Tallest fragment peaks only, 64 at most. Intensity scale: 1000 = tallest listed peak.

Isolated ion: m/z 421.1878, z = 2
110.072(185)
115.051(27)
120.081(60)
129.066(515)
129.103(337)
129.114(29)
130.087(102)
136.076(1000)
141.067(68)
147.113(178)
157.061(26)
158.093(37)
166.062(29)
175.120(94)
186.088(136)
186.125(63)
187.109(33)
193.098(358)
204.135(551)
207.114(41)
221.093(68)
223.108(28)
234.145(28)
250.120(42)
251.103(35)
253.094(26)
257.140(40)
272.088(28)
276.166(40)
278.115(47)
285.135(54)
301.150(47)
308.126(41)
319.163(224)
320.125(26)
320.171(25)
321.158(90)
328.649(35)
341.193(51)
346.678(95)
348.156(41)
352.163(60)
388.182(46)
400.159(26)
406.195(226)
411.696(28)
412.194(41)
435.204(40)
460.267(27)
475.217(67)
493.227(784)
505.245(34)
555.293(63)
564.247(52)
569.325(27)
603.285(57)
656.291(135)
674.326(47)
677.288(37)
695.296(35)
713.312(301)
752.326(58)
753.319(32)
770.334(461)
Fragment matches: 147.113 (y1) | 204.135 (y2) | 319.163 (y3) | 406.195 (y4) | 493.227 (y5) | 656.291 (y6) | 328.649 (y6(2+)) | 713.312 (y7) | 770.334 (y8) | 129.066 (b2) | 186.088 (b3) | 129.103 (y1-18) | 130.087 (y1-17) | 186.125 (y2-18) | 187.109 (y2-17) | 301.150 (y3-18) | 388.182 (y4-18) | 475.217 (y5-18) | 695.296 (y7-18) | 348.156 (y7-18(2+)) | 752.326 (y8-18) | 158.093 (a3) | 115.051 (internal GG) | 193.098 (internal GY-28) | 221.093 (internal GY) | 223.108 (internal YS-28) | 251.103 (internal YS) | 278.115 (internal GGY) | 308.126 (internal GYS) | 136.076 (Y immonium)
Best match: AGGYSSDGK (prob. 0.99)
Modifications: none
Precursor error: -0.4 ppm
Backbone bonds with an ion: 8 of 8
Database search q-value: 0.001
Order taken from the database: none

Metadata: enzyme=trypsin. Fragmentation = HCD.